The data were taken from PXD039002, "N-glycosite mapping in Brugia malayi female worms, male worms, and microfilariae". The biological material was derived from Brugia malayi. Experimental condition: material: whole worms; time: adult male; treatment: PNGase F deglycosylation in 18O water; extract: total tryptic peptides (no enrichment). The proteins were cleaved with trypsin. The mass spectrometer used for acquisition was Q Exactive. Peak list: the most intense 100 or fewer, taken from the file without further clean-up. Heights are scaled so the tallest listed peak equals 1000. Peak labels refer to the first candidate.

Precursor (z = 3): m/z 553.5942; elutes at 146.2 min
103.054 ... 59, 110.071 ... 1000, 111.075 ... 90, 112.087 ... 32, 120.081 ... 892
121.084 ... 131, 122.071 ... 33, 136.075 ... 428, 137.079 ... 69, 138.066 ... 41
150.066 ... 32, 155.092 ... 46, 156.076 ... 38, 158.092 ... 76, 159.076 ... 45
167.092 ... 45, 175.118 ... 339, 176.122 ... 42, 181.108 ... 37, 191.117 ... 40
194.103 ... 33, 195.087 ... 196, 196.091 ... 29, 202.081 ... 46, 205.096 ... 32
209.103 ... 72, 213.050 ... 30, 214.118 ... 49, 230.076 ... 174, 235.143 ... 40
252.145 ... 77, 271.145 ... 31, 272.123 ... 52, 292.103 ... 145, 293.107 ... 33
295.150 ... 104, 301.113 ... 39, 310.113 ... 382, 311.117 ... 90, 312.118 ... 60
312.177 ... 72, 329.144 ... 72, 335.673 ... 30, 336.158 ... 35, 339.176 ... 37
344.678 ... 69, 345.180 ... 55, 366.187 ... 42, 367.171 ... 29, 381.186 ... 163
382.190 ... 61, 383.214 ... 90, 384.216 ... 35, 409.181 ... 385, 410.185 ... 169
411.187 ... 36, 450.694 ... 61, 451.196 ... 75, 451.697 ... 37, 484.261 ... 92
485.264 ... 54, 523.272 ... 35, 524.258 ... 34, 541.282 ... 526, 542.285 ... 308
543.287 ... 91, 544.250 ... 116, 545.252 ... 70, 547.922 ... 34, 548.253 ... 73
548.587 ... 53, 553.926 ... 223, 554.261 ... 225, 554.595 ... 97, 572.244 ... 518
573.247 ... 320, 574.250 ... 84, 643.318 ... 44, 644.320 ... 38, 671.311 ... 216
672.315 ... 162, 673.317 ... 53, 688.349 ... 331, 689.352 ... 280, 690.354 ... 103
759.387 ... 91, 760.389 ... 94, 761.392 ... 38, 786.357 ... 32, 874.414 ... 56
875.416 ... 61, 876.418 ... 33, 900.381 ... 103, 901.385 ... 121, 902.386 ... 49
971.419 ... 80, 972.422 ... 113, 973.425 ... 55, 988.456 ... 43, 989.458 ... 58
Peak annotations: 175.118 -> y(1) +R; 312.177 -> y(2) +H; 383.214 -> y(3) +A; 484.261 -> y(4) +T; 541.282 -> y(5) +G; 271.145 -> y(5)^2; 688.349 -> y(6) +F; 344.678 -> y(6)^2; 759.387 -> y(7) +A; 874.414 -> y(8) +D; 988.456 -> y(9) +N; 195.087 -> b(2) +HG; 310.113 -> b(3) +D; 409.181 -> b(4) +V; 205.096 -> b(4)^2; 572.244 -> b(5) +Y; 671.311 -> b(6) +V; 336.158 -> b(6)^2; 900.381 -> b(8) +ND; 450.694 -> b(8)^2; 971.419 -> b(9) +A; 158.092 -> y(1)-NH3; 295.150 -> y(2)-NH3; 366.187 -> y(3)-NH3; 523.272 -> y(5)-H2O; 524.258 -> y(5)-NH3; 335.673 -> y(6)-H2O^2; 292.103 -> b(3)-H2O; 167.092 -> a(2); 381.186 -> a(4); 544.250 -> a(5); 643.318 -> a(6); 547.922 -> prec-NH3^3; 159.076 -> int. GT; 181.108 -> int. AH-CO; 202.081 -> int. ND-CO; 209.103 -> int. AH; 214.118 -> int. VN; 230.076 -> int. ND; 272.123 -> int. GDV; 301.113 -> int. NDA; 329.144 -> int. VND; 367.171 -> int. GTAH; 110.071 -> Imm-H; 112.087 -> Imm-R-NH3; 120.081 -> Imm-F; 136.075 -> Imm-Y; 111.075 -> Imm-H iso1; 121.084 -> Imm-F iso1; 137.079 -> Imm-Y iso1; 176.122 -> y(1) iso1; 196.091 -> b(2) iso1; 293.107 -> b(3)-H2O iso1; 311.117 -> b(3) iso1; 345.180 -> y(6)^2 iso1; 382.190 -> a(4) iso1; 384.216 -> y(3) iso1; 410.185 -> b(4) iso1; 411.187 -> b(4) iso2; 485.264 -> y(4) iso1; 542.285 -> y(5) iso1; 543.287 -> y(5) iso2; 545.252 -> a(5) iso1; 573.247 -> b(5) iso1; 574.250 -> b(5) iso2; 672.315 -> b(6) iso1; 673.317 -> b(6) iso2; 689.352 -> y(6) iso1; 690.354 -> y(6) iso2; 875.416 -> y(8) iso1; 876.418 -> y(8) iso2
Suggested sequence: HGDVYVNDAFGTAHR 0.99
Modifications: none
Formula: C72H103N23O23
Calculated mass: 1657.7597 Da
Intensity explained: 84%
Bond coverage: 13 of 14
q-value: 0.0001
Protein: Phosphoglycerate kinase (bma-pgk-1, A0A0H5S3P5)
Residues: 155-169
Organism: Brugia malayi
Neutral mass: 1657.761 Da